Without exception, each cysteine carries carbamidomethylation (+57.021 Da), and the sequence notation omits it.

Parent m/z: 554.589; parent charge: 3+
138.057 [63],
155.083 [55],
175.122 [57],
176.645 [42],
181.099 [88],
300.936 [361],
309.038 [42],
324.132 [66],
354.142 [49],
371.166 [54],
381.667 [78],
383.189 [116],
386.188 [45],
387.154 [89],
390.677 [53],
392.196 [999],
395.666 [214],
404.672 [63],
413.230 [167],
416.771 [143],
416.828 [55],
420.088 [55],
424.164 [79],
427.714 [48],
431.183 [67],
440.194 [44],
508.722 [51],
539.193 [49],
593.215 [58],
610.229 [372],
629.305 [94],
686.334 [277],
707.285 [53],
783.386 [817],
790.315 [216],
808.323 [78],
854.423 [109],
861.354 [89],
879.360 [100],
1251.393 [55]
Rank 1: ADHGNDPTAPGTDHTR
Confidence: 0.99
Competing matches: none in contention
Modifications: none
Molecular formula: C66H100N24O27
Explained intensity: 76%
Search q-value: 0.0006
Source protein: Phosphopentomutase (deoB, A0AAW9K3T7)
Measured neutral mass: 1660.745 Da
Peptide ends: one end was not made by the enzyme
Identified fragments:
138.057 [63] unassigned,
155.083 [55] internal PG,
175.122 [57] y1,
176.645 [42] unassigned,
181.099 [88] unassigned,
300.936 [361] unassigned,
309.038 [42] unassigned,
324.132 [66] b3,
354.142 [49] b7^2+,
371.166 [54] unassigned,
381.667 [78] unassigned,
383.189 [116] y7-H2O^2+,
386.188 [45] unassigned,
387.154 [89] unassigned,
390.677 [53] unassigned,
392.196 [999] y7^2+,
395.666 [214] b8-H2O^2+,
404.672 [63] b8^2+,
413.230 [167] y3,
416.771 [143] unassigned,
416.828 [55] unassigned,
420.088 [55] unassigned,
424.164 [79] internal DHGN,
427.714 [48] y8^2+,
431.183 [67] b9-H2O^2+,
440.194 [44] b9^2+,
508.722 [51] b11-NH3^2+,
539.193 [49] unassigned,
593.215 [58] unassigned,
610.229 [372] b6,
629.305 [94] y5,
686.334 [277] y6,
707.285 [53] b7,
783.386 [817] y7,
790.315 [216] b8-H2O,
808.323 [78] b8,
854.423 [109] y8,
861.354 [89] b9-H2O,
879.360 [100] b9,
1251.393 [55] unassigned

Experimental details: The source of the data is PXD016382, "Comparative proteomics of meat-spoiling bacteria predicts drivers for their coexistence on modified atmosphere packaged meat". Sample conditions: material: bacterial cells; medium: meat simulation medium; time: exponential growth phase. The digest was prepared with trypsin. Which instrument and fragmentation? Q Exactive HF-X and HCD.